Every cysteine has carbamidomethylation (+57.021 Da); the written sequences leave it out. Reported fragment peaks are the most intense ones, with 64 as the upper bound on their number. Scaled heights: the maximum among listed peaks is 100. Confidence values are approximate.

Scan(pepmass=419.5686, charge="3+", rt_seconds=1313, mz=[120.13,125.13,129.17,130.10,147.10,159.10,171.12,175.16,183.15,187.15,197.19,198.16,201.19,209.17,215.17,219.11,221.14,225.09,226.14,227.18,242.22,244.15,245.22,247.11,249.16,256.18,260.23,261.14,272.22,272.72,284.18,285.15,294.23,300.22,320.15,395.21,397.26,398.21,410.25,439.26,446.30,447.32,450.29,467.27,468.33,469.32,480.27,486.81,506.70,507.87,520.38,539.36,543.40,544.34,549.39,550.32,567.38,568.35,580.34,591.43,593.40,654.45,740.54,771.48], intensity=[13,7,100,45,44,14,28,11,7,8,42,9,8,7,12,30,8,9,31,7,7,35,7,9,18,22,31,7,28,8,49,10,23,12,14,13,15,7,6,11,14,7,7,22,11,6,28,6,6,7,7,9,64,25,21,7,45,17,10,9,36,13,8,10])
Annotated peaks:
147.10,y1 +K
260.23,y2 +I
446.30,y3 +W
543.40,y4 +P
272.22,y4(2+)
771.48,y6 +VE
450.29,y7(2+) +K
507.87,y8(2+) +D
129.17,y1-H2O
242.22,y2-H2O
225.09,b2-H2O
284.18,b5-H2O(2+)
397.26,b7-H2O(2+)
215.17,a2
159.10,imm(W)
544.34,y4 isotope
Candidate sequences:
- EIDKVEPWIK (prob. 99%)
Modified residues: none
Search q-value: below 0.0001
From protein: Citrate synthase (Nmar_1099, A9A4L7)
Location: 235-244
Species: Nitrosopumilus maritimus
Neutral mass: 1255.684 Da
Order not fixed by the main ion series: E1-I2, V5-E6

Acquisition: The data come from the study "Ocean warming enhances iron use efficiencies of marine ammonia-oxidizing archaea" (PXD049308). Sample origin: Nitrosopumilus maritimus SCM1. The protease here was trypsin. What were the spectra measured on? Orbitrap Fusion. Fragment masses are of low resolution, good to about 0.5 m/z.